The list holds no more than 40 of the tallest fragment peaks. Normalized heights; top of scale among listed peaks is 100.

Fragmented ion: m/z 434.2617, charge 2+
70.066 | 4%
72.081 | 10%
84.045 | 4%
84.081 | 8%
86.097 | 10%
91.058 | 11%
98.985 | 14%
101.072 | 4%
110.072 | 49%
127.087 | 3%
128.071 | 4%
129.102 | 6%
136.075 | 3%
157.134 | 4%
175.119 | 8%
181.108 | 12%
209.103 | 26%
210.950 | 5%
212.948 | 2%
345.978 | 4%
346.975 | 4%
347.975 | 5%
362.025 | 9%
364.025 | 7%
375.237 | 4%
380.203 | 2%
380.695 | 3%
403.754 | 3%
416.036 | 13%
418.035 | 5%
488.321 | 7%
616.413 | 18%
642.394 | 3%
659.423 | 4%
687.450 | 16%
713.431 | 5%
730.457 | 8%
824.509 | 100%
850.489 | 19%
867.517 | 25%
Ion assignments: 110.072: H immonium | 209.103: b2 | 867.517: p | 181.108: a2 | 72.081: V immonium | 86.097: L/I immonium | 730.457: y6 | 175.119: y1 | 488.321: y4 | 713.431: y6-NH3 | 659.423: y5 | 375.237: y3 | 642.394: y5-NH3 | 380.203: b3
Candidate sequences: {"HAK(+43.01)IVTR": "good"}
Modifications: carbamylation on K3
Calculated mass: 866.5086 Da
Mass error: +0.2 ppm
Share of listed intensity explained: 38%
Backbone bonds with an ion: 5 of 6
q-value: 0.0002
From protein: Glutamine--tRNA ligase (glnS, Q9I2U8)
Organism: Pseudomonas aeruginosa
Order not fixed by the main ion series: V5-T6

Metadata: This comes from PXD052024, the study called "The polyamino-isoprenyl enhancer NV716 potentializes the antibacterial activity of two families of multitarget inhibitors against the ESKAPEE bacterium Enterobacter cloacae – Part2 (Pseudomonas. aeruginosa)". Source organism: Pseudomonas aeruginosa BWHPSA046. Sample conditions: strain: PAO1; material: total cell lysate; extract: streptavidin enrichment of desthiobiotin-clicked proteins. Proteolysis was carried out with trypsin. Instrument | Q Exactive Plus. Charge deconvolution was applied to those fragments whose charge was readable.